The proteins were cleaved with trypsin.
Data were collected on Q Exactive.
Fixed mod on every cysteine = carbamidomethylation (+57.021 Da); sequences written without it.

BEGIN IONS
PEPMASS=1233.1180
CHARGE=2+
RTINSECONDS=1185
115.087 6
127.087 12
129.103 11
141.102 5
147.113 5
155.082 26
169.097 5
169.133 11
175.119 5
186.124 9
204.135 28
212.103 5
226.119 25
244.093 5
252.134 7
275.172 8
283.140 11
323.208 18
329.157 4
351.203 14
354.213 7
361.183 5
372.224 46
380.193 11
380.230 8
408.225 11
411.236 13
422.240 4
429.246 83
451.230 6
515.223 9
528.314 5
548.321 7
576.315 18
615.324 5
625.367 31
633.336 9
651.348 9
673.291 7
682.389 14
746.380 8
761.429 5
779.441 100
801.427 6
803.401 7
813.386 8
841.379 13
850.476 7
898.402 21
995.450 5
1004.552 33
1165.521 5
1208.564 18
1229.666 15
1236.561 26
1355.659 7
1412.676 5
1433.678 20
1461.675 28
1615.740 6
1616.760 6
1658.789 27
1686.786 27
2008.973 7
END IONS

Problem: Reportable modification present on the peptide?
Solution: None.

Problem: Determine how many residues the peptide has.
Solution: A total of 29 residues.

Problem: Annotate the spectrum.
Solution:
127.087: int(GP-CO)
129.103: y1-H2O
141.102: int(AP-CO)
147.113: y1
155.082: int(GP)
169.097: int(AP)
186.124: y2-H2O
204.135: y2
226.119: int(PGA)
252.134: int(GPP)
275.172: y3
283.140: int(GAPG)
329.157: b3
351.203: int(PGPV)
354.213: y4-H2O
372.224: y4
380.193: int(PGAPG)
408.225: int(PGPVG)
422.240: int(PVGPA)
429.246: y5
451.230: int(PGAPGA)
515.223: b5
528.314: y6
625.367: y7
673.291: b7
682.389: y8
779.441: y9
850.476: y10
1004.552: y12
1165.521: b13
1208.564: a14
1229.666: y15
1236.561: b14
1433.678: a17
1461.675: b17
1615.740: b19
1658.789: a20
1686.786: b20

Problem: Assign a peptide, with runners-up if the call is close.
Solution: GDRGETGPSGPPGAPGAPGAPGPVGPAGK
Chance of being right: 99%

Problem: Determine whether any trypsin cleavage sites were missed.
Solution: After R3; 1 in total.

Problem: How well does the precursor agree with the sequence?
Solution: Calculated m/z: 1233.1120; error: +4.8 ppm.

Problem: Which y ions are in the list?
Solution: y1, y2, y3, y4, y5, y6, y7, y8, y9, y10, y12 and y15.

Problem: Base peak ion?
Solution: m/z 779.441 is identified as y9, representing the last 9 residues (PGPVGPAGK), charge 1+.